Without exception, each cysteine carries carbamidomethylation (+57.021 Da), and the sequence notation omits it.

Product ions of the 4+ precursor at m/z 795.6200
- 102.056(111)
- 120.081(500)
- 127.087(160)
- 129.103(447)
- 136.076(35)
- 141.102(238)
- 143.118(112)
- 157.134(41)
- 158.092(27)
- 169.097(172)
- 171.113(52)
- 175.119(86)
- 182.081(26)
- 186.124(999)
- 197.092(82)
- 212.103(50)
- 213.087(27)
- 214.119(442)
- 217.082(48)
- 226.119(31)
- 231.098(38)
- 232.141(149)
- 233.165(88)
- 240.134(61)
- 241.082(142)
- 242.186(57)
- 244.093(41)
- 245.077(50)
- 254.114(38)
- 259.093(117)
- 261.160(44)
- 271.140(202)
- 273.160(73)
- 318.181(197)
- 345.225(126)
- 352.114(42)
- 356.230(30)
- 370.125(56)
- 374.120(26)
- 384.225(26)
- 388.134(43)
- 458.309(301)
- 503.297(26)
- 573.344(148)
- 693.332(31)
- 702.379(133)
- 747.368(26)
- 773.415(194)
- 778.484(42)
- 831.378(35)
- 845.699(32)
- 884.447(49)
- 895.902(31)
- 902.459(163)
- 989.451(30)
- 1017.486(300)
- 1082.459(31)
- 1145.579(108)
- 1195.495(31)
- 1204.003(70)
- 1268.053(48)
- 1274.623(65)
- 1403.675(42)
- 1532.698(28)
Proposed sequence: NVGIFLKNEDEEEEEEEKDEAEDLLGR at M+1
Posterior probability: 90%
PTMs: none
Calculated monoisotopic mass: 3177.4473 Da
Matched intensity: 77%
Backbone bonds with an ion: 20 of 26
Protein: FACT complex subunit SPT16 (SUPT16H, Q9Y5B9)
Species: Homo sapiens
Observed mass: 3178.451 Da (M+1 peak)
Residues the ladder does not order: N1-V2, F5-L6, N8-E9, D10-E12, E22-D23
Assigned peaks:
immonium E	102.056
immonium F	120.081
int. GI-CO	143.118
y1-NH3	158.092
int. GI	171.113
y1	175.119
a2	186.124
b2-NH3	197.092
b2	214.119
int. ED-CO	217.082
int. EE-CO	231.098
y2	232.141
int. IF-CO	233.165
int. EE-H2O	241.082
int. LK	242.186
int. NE	244.093
int. ED	245.077
b3-NH3	254.114
int. EE	259.093
int. IF	261.160
b3	271.140
int. GIF	318.181
y3	345.225
a4	356.230
int. EEE-H2O	370.125
int. EDE	374.120
b4	384.225
int. EEE	388.134
y4	458.309
int. FLKN	503.297
y12-H2O++	693.332
y6	702.379
y7	773.415
y14++	831.378
y21+++	845.699
y8-H2O	884.447
y15++	895.902
y8	902.459
y9	1017.486
y18++	1082.459
y10	1145.579
y20-NH3++	1195.495
y20++	1204.003
y21++	1268.053
y11	1274.623
y12	1403.675
y13	1532.698

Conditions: This one is from Homo sapiens. Cleaved with trypsin. The spectra were recorded with HCD fragmentation.